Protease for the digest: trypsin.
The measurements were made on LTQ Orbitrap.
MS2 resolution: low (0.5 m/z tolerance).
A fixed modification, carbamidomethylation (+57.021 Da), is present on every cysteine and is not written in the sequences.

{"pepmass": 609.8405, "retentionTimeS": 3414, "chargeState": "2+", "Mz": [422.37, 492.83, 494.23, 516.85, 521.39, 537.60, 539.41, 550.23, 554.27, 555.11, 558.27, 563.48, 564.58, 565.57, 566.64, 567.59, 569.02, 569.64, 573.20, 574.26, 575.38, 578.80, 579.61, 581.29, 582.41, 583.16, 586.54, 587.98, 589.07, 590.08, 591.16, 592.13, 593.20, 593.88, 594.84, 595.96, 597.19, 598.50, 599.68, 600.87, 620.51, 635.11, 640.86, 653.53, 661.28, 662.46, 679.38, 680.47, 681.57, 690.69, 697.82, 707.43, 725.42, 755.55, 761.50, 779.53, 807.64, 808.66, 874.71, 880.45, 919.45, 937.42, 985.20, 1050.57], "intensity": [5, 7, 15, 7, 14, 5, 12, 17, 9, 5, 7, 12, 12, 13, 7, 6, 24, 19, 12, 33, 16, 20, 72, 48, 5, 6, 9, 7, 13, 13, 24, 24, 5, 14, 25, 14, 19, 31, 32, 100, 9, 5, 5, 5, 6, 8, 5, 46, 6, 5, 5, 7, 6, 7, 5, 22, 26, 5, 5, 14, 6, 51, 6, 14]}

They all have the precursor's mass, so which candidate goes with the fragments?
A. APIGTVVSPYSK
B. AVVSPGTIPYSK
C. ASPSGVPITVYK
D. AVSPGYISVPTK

Option: A; peptide: APIGTVVSPYSK. b and y ions with a match: 11 for A, 4 for B, 2 for C and 4 for D.

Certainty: confident
Labelled peaks:
mz,ion
422.37,b5-18
494.23,y4
521.39,b6-18
539.41,b6
574.26,y11^2
581.29,y5
582.41,y5 13C
600.87,prec-18^2
680.47,y6
681.57,y6 13C
707.43,b8-18
725.42,b8
761.50,y7-18
779.53,y7
880.45,y8
919.45,y9-18
937.42,y9
1050.57,y10